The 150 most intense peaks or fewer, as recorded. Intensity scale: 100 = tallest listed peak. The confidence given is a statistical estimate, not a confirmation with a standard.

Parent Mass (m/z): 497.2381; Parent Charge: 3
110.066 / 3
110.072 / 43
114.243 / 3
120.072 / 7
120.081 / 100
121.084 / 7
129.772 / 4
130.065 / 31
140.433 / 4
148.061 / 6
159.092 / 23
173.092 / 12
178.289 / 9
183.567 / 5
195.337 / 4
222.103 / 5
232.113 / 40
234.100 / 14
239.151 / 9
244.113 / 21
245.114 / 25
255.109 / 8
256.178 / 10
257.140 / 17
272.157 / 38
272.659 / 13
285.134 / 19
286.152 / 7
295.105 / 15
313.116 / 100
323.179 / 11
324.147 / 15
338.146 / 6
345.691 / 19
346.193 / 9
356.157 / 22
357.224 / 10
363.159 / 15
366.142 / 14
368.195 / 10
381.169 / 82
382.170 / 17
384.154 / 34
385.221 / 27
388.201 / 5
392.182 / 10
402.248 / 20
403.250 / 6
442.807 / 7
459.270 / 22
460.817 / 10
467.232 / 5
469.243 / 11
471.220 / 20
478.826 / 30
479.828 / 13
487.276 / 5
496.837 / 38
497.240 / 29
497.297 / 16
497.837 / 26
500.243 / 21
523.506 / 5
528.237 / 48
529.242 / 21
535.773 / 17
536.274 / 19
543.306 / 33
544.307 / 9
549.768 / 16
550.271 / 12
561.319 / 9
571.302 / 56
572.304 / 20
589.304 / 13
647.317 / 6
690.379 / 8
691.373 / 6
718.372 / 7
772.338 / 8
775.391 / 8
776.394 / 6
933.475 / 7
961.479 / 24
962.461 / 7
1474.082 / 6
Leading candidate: VREWFGWHFPE, 0.99
Modified residues: none
Formula: C74H92N18O16
Calculated monoisotopic mass: 1488.6939 Da
Matched intensity: 45%
Cleavages seen: 9 of 10
Stretches of unproven order: V1-R2
Matched peaks:
mz,ion
148.061,y1+
245.114,y2+
392.182,y3+
772.338,y6+
256.178,b2+
385.221,b3+
571.302,b4+
286.152,b4++
718.372,b5+
775.391,b6+
388.201,b6++
961.479,b7+
549.768,b8++
239.151,b2-NH3+
120.081,b2-NH3++
368.195,b3-NH3+
357.224,a3+
543.306,a4+
690.379,a5+
933.475,a7+
497.240,p+++
381.169,int GWH
528.237,int FGWH
110.072,immonium H
159.092,immonium W
382.170,int GWH isotope
529.242,int FGWH isotope
544.307,a4+ isotope
550.271,b8++ isotope
572.304,b4+ isotope
776.394,b6+ isotope

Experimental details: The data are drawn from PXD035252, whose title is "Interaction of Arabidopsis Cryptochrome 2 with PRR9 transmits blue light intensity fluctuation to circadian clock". The analysed material came from Arabidopsis thaliana. Two-week-old PRR9:PRR9-GFP seedlings, 5 h blue light; GFP-Trap immunoprecipitation, on-bead trypsin digestion; 20 cm EASY-Spray C18 nanoLC, 75 min gradient; Orbitrap Fusion Lumos DDA with HCD; Proteome Discoverer 2.4 with phosphorylation as variable modification. Sample details: genotype: PRR9:PRR9-GFP transgenic; material: seedlings; treatment: blue light 40 µmol m-2 s-1; time: 5 h blue light from ZT0 (ZT5); medium: MS medium with 3% sucrose; extract: GFP-Trap immunoprecipitation of PRR9-GFP, on-bead trypsin digest. Enzyme used for proteolysis: trypsin. The fragmentation method was HCD, and the measurements were made on Orbitrap Fusion Lumos.